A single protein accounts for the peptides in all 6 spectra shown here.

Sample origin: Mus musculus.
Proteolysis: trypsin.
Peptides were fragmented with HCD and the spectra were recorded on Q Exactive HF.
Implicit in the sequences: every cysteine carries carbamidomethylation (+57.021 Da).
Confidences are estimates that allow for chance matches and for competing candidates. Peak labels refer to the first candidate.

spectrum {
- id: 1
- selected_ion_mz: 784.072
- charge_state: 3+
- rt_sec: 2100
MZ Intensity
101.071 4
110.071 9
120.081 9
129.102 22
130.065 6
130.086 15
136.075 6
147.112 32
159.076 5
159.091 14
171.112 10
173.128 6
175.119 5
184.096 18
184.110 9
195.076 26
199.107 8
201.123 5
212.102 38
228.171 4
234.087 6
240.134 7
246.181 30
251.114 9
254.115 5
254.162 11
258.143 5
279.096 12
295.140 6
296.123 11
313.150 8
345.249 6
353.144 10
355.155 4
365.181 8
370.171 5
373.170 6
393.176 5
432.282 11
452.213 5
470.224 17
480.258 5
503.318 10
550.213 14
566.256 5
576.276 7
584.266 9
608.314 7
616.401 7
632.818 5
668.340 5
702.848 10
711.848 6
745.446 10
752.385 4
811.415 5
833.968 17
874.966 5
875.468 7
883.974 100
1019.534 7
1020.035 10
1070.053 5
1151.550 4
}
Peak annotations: 883.974 (y14++); 212.102 (b2+); 147.112 (y1+); 246.181 (y2+); 195.076 (b2-NH3+); 129.102 (y1-H2O+); 470.224 (internal-PTGVD); 130.086 (y1-NH3+); 159.091 (imm W); 296.123 (b3-NH3+); 254.162 (internal-PR); 432.282 (y4+); 503.318 (y5+); 745.446 (y7+); 1020.035 (y17++ isotope); 171.112 (internal-PT-CO); 353.144 (b4-NH3+); 584.266 (b6+); 184.110 (a2+); 313.150 (b3+); 199.107 (internal-PT); 1019.534 (y17++); 608.314 (internal-PRPEQ); 875.468 (y14-NH3++); 616.401 (y6+); 240.134 (internal-TGV-H2O); 345.249 (y3+); 373.170 (internal-TGVD); 173.128 (y3++); 295.140 (b3-H2O+); 566.256 (b6-H2O+); 1070.053 (y18++); 159.076 (internal-TG); 480.258 (internal-PRPE); 452.213 (b5-NH3+); 370.171 (b4+); 258.143 (internal-TGV); 874.966 (y14-H2O++); 228.171 (y2-H2O+); 101.071 (imm Q)
Interpretation: NPTGVDPRPEQWK[+100.0160]EIASVVK, 0.90

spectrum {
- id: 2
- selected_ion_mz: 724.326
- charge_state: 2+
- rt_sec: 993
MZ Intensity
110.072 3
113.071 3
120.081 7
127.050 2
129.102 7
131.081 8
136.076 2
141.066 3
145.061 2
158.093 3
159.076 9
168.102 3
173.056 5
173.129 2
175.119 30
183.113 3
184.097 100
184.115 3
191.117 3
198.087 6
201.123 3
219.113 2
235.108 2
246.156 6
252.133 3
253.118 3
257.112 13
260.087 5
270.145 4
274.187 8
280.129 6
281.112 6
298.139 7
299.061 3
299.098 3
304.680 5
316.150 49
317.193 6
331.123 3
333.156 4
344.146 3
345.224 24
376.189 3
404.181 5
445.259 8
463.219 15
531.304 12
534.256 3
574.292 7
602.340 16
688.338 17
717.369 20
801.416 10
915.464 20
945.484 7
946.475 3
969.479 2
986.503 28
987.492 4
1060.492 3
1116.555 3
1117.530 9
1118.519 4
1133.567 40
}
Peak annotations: 175.119 (y1+); 345.224 (y3+); 717.369 (y6+); 602.340 (y5+); 531.304 (y4+); 159.076 (b2+); 1117.530 (y9+); 274.187 (y2+); 131.081 (a2+); 945.484 (y7+); 198.087 (b3-H2O+); 260.087 (internal-SGD); 141.066 (b2-H2O+); 158.093 (y1-NH3+); 331.123 (b4+)
Interpretation: ASGDGDK[+100.0160]DAWAVR, 0.90

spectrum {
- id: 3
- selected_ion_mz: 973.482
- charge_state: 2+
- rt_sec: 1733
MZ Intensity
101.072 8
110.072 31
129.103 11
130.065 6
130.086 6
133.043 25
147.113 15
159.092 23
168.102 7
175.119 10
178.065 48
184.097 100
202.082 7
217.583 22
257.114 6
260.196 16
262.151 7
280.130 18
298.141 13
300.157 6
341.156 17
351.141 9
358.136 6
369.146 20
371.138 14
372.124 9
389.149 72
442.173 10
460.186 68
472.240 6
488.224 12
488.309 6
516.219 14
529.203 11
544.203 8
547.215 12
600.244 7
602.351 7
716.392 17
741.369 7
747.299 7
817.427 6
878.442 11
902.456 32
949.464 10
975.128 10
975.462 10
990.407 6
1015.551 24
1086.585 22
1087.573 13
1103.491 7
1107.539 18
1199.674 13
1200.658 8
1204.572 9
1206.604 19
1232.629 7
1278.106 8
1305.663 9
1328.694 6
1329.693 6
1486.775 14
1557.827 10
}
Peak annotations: 389.149 (b2+); 460.186 (b3+); 902.456 (y8+); 133.043 (a1+); 1015.551 (y9+); 1086.585 (y10+); 716.392 (y6+); 260.196 (y2+); 147.113 (y1+); 371.138 (b2-H2O+); 1486.775 (y14+); 1199.674 (y11+); 547.215 (b4+); 129.103 (y1-H2O+); 529.203 (b4-H2O+); 442.173 (b3-H2O+); 1557.827 (y15+); 372.124 (b2-NH3+); 747.299 (b6+); 602.351 (y5+); 600.244 (b5-H2O+); 488.309 (y4+); 1329.693 (y12+ isotope); 358.136 (internal-ENN); 130.086 (y1-NH3+); 1328.694 (y12+); 300.157 (internal-K[+100.0160]A)
Interpretation: CK[+100.0160]ASAELALGENNEVLK, 0.90

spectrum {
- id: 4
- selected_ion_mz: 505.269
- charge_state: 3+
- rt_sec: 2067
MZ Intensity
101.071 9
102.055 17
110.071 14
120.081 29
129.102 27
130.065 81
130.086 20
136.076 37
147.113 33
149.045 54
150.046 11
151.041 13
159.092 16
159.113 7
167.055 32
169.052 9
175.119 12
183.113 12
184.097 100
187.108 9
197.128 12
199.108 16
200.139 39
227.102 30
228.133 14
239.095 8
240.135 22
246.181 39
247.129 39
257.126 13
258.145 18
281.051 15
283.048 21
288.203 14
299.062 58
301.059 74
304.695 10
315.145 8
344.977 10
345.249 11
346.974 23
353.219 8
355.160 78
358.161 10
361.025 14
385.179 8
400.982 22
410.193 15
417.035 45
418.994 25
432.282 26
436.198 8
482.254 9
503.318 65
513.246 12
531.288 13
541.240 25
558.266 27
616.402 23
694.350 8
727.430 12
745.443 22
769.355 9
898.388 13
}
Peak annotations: 355.160 (b3+); 503.318 (y5+); 246.181 (y2+); 147.113 (y1+); 227.102 (b2+); 129.102 (y1-H2O+); 432.282 (y4+); 541.240 (b4+); 616.402 (y6+); 240.135 (internal-ASV-H2O); 745.443 (y7+); 130.086 (y1-NH3+); 258.145 (internal-ASV); 102.055 (imm E); 159.092 (imm W); 199.108 (a2+); 898.388 (b6+); 513.246 (a4+); 727.430 (y7-H2O+); 345.249 (y3+); 769.355 (b5+); 101.071 (imm Q); 385.179 (b5++)
Interpretation: PEQWK[+100.0160]EIASVVK, 0.90

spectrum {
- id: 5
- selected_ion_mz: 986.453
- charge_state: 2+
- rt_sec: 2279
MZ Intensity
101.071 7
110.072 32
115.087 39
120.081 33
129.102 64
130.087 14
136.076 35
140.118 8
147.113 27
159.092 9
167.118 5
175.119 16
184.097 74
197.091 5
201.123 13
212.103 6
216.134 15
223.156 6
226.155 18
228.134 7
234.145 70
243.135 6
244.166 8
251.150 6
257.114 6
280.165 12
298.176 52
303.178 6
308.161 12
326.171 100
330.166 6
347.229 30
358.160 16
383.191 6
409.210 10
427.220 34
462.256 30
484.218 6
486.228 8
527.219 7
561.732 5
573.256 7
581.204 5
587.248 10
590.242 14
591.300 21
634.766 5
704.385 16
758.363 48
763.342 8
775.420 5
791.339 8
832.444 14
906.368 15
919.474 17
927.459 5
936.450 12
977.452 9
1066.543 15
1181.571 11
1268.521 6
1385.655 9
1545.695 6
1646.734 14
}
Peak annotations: 326.171 (b2+); 234.145 (y2+); 129.102 (y1-H2O+); 298.176 (a2+); 427.220 (b3+); 120.081 (imm F); 462.256 (y4+); 347.229 (y3+); 147.113 (y1+); 591.300 (y5+); 919.474 (y9+); 358.160 (internal-LED); 704.385 (y6+); 1066.543 (y10+); 216.134 (y2-H2O+); 906.368 (b7+); 590.242 (b10-H2O++); 130.087 (y1-NH3+); 832.444 (y8+); 1646.734 (y15+); 201.123 (internal-IS); 308.161 (b2-H2O+); 1181.571 (y11+); 409.210 (b3-H2O+); 587.248 (b4+); 1385.655 (y13+); 977.452 (p-H2O++); 791.339 (b6+); 763.342 (a6+); 527.219 (b8++); 1545.695 (y14+); 1268.521 (b11+); 243.135 (internal-LE); 330.166 (internal-K[+100.0160]T); 561.732 (b9-H2O++); 775.420 (y7+); 634.766 (b11++)
Interpretation: PK[+100.0160]TCGFDFSGALEDISK, 0.90

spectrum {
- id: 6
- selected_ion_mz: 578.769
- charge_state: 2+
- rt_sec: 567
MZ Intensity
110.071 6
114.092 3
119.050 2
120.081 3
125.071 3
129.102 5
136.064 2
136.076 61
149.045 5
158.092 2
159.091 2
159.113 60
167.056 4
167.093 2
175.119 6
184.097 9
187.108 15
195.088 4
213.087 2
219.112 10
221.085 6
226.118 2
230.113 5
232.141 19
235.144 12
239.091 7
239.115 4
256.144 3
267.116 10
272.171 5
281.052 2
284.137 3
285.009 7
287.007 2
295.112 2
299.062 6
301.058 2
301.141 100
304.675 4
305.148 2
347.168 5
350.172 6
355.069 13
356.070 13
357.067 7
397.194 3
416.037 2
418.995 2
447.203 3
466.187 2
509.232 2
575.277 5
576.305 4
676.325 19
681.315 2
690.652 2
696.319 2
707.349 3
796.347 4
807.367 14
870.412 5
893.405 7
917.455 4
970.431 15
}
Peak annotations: 136.076 (imm Y); 159.113 (a2+); 676.325 (y5+); 232.141 (y2+); 187.108 (b2+); 970.431 (y7+); 807.367 (y6+); 267.116 (internal-YM-CO); 175.119 (y1+); 350.172 (b3+); 347.168 (y3+); 575.277 (y4+); 295.112 (internal-YM); 158.092 (y1-NH3+)
Interpretation: SVYMTK[+100.0160]DGR, 0.90

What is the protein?
Aspartate aminotransferase, mitochondrial (Got2, P05202).

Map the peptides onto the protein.
CKASAELALGENNEVLK (106-122), PKTCGFDFSGALEDISK (184-200), NPTGVDPRPEQWKEIASVVK (215-234), PEQWKEIASVVK (223-234), ASGDGDKDAWAVR (250-262), SVYMTKDGR (399-407).

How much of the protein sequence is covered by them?
Coverage = 76/430 residues = 18%.